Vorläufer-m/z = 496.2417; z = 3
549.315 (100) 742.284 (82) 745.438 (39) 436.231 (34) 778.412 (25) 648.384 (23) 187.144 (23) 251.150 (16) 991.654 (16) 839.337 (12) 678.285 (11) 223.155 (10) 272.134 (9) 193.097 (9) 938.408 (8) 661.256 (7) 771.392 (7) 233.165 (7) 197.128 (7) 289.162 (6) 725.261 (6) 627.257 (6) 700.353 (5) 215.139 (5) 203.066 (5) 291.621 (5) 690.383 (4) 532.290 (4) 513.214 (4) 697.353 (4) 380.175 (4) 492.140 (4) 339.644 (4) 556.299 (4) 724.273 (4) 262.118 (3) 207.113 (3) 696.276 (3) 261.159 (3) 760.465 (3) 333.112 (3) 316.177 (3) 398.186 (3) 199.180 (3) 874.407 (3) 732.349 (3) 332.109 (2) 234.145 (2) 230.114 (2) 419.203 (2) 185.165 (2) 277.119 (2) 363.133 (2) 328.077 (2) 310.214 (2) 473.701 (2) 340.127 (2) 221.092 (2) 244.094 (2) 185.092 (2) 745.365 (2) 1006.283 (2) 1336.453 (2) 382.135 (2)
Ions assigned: {"int PV": 197.128, "a2": 223.155, "int LF-CO": 233.165, "b2": 251.150, "int LF": 261.159, "int FN": 262.118, "y2-NH3": 272.134, "y2": 289.162, "int PVL": 310.214, "b6-NH3^2": 363.133, "b3-H2O": 380.175, "b3": 398.186, "y3-NH3": 419.203, "y3": 436.231, "int M[Oxidation]DND": 492.140, "b4": 513.214, "y4-NH3": 532.290, "y4": 549.315, "b5": 627.257, "y5": 648.384, "b6-CH4SO": 678.285, "b6-H2O": 724.273, "b6-NH3": 725.261, "b6": 742.284, "y6": 745.438, "b7": 839.337, "b8-CH4SO": 874.407, "b8": 938.408}
Suggested sequence: HIM[Oxidation]DNDPVLFNR 0.99
PTMs: oxidation on M3; Monoisotopic mass: 1485.7034 Da; Mass error: -0.1 ppm; Explained intensity: 70%; Bonds covered: 9 of 11; Observed mass: 1485.703 Da

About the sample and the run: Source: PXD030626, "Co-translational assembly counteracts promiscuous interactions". The sample under study is from Saccharomyces cerevisiae. Sample conditions: material: affinity pull-down eluate. Peptides were produced with trypsin as the protease. Instrument: Orbitrap Fusion Lumos. Fragment peaks have been charge-reduced to 1+ wherever their charge could be determined.